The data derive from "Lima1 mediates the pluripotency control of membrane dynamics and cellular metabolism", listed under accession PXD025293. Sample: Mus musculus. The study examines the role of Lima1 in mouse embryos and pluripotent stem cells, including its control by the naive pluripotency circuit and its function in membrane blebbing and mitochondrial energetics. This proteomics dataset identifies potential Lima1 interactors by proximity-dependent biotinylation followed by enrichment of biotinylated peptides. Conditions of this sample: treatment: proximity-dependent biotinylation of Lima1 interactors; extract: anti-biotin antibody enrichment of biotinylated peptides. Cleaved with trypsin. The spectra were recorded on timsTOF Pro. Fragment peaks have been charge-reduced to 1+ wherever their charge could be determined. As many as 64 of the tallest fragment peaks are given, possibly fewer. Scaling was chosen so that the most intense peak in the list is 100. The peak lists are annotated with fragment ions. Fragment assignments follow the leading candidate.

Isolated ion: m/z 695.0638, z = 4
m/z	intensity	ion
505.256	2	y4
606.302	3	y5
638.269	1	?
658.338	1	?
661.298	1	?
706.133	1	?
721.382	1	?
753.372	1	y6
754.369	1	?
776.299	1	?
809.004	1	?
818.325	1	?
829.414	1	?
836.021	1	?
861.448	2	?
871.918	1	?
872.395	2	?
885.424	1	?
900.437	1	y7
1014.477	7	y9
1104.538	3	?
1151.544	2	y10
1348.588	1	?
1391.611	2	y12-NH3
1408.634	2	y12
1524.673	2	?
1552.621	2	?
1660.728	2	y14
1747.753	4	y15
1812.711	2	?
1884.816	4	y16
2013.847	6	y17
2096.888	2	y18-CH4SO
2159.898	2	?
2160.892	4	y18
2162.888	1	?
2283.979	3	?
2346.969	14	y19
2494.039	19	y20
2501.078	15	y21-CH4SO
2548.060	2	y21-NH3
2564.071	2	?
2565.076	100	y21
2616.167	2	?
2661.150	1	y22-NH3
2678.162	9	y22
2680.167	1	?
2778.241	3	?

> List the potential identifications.
  VIAFWM[Oxidation]EHSHDQEHGGFFTC[Carbamidomethyl]LGR (secure)

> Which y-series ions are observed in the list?
y4, y5, y6, y7, y9, y10, y12, y14, y15, y16, y17, y18, y19, y20, y21 and y22.